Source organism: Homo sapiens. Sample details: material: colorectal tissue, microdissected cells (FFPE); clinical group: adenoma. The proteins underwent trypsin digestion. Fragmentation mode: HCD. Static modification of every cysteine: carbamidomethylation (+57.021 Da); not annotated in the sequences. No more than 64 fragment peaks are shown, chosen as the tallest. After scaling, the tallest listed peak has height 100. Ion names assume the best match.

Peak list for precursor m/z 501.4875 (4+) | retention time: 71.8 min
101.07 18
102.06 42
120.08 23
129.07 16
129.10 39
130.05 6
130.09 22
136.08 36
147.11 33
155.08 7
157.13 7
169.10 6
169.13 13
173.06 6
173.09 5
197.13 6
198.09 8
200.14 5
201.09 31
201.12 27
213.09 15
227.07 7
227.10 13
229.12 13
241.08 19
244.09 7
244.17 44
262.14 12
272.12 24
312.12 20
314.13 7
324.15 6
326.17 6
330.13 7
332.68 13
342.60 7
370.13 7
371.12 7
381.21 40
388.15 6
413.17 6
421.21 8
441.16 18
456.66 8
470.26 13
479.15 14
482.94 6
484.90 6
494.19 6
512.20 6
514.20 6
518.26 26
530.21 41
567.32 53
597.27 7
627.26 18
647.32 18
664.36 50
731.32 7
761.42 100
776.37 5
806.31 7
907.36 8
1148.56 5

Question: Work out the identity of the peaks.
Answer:
y1+	147.11
y2+	244.17
y4+	470.26
y5+	567.32
y6+	664.36
y6++	332.68
y7+	761.42
y7++	381.21
y11+	1148.56
b3+	330.13
b5+	530.21
b6+	627.26
y1-H2O+	129.10
y1-NH3+	130.09
b2-H2O+	241.08
b3-H2O+	312.12
b4-H2O+	441.16
b5-H2O+	512.20
a1+	102.06
internal AP	169.10
internal PV-CO	169.13
internal DG	173.06
internal EA-CO	173.09
internal PV	197.13
internal EA	201.09
internal VE-CO	201.12
internal PE	227.10
internal VE	229.12
internal AEA	272.12
internal PPE	324.15
internal PVE	326.17
internal DGSQ	388.15
internal PPPE	421.21
internal PPPPE	518.26
imm(Q)	101.07

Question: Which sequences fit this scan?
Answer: EEAEAPVEDGSQPPPPEPK (confidence 99%)

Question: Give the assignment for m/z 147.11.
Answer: m/z 147.11 is assigned as y1+, that is, the last residue (K), charge 1+.

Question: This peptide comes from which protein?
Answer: Hypoxia up-regulated protein 1 (HYOU1, Q9Y4L1), residues 624 to 642.

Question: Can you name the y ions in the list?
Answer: y1, y2, y4, y5, y6, y7 and y11.